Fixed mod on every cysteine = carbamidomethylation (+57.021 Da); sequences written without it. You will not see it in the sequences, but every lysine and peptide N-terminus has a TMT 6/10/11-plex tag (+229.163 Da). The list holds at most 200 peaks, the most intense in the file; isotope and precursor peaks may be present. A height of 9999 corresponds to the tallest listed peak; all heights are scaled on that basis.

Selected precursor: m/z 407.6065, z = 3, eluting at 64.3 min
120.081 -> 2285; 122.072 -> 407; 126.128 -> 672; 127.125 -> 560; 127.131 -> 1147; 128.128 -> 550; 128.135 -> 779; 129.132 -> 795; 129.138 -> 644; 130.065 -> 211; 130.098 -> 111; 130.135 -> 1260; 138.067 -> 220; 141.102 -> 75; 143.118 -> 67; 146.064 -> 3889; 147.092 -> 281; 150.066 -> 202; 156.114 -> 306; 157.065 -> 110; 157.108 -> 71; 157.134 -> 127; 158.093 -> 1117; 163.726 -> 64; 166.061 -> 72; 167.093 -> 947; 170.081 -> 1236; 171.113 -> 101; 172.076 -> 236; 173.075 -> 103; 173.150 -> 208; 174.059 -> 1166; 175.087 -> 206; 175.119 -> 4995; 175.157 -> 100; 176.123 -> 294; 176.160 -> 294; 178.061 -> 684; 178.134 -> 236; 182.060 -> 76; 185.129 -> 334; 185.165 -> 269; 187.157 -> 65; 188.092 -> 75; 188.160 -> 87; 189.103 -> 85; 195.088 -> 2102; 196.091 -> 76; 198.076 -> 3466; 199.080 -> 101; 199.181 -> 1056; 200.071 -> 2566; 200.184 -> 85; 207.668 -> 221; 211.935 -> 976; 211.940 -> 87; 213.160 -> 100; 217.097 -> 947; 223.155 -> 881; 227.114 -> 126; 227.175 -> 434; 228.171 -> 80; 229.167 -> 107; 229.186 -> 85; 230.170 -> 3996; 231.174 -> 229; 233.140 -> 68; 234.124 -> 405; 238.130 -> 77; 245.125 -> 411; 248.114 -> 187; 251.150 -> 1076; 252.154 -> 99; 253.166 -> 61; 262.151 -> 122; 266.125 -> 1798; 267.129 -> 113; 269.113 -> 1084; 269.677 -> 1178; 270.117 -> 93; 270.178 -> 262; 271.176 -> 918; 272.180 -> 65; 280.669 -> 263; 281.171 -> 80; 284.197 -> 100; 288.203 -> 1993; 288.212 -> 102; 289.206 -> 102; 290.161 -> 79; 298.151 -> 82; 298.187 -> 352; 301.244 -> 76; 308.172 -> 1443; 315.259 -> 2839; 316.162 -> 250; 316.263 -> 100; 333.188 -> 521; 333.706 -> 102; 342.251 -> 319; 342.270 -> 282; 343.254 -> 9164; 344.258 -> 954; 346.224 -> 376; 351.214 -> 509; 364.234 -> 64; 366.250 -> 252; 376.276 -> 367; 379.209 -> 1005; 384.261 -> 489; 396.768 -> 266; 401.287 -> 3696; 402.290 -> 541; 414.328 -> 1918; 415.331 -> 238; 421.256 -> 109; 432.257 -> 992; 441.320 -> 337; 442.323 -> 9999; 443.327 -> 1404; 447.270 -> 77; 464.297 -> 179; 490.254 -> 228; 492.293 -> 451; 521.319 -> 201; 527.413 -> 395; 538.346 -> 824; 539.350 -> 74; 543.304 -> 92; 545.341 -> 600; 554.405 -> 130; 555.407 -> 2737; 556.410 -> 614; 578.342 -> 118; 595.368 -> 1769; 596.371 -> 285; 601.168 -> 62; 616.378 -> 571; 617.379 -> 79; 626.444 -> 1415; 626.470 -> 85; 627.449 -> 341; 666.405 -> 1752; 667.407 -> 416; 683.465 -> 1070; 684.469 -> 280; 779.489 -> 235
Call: LVIAGHLLR, near certain
Elemental formula: C54[13C]4H102N15[15N]O12
Calculated monoisotopic mass: 1219.7968 Da
Precursor mass error: +0.7 ppm
Protein's organism: Mus musculus
Precursor neutral mass: 1219.798 Da
Residues the ladder does not order: none
Ions assigned: reporter 126.13; reporter 127.13; reporter 127.13; reporter 128.13; reporter 128.14; reporter 129.13; reporter 129.14; reporter 130.14; y1-H2O 157.11; int(IA-CO) 157.13; y1-NH3 158.09; int(GH-CO) 167.09; y1 175.12; y1 M+1 176.12; int(IA) 185.13; int(VI-CO) 185.17; int(GH) 195.09; int(GH) M+1 196.09; int(LL-CO) 199.18; int(LL-CO) M+1 200.18; int(VI) 213.16; int(HL-CO) 223.16; int(LL) 227.18; intact tag 230.17; intact tag M+1 231.17; int(HL) 251.15; int(HL) M+1 252.15; int(AGH) 266.13; int(AGH) M+1 267.13; y4++ 269.68; y4++ M+1 270.18; y2-NH3 271.18; y2-NH3 M+1 272.18; int(VIA) 284.20; y2 288.20; y2 M+1 289.21; y5++ 298.19; int(GHL) 308.17; a1 315.26; a1 M+1 316.26; y6++ 333.71; b1 343.25; b1 M+1 344.26; int(HLL) 364.23; int(IAGH) 379.21; y3-NH3 384.26; y3 401.29; y3 M+1 402.29; a2 414.33; a2 M+1 415.33; int(GHLL) 421.26; b2 442.32; b2 M+1 443.33; y4-NH3 521.32; a3 527.41; y4 538.35; y4 M+1 539.35; b3 555.41; b3 M+1 556.41; y5-NH3 578.34; y5 595.37; y5 M+1 596.37; b4 626.44; b4 M+1 627.45; y6 666.41; y6 M+1 667.41; b5 683.47; b5 M+1 684.47; y7 779.49

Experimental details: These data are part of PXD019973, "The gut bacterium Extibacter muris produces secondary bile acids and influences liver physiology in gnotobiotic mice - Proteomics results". The specimen is from Mus musculus. The proteins had been digested by trypsin. Acquisition was done on Q Exactive HF.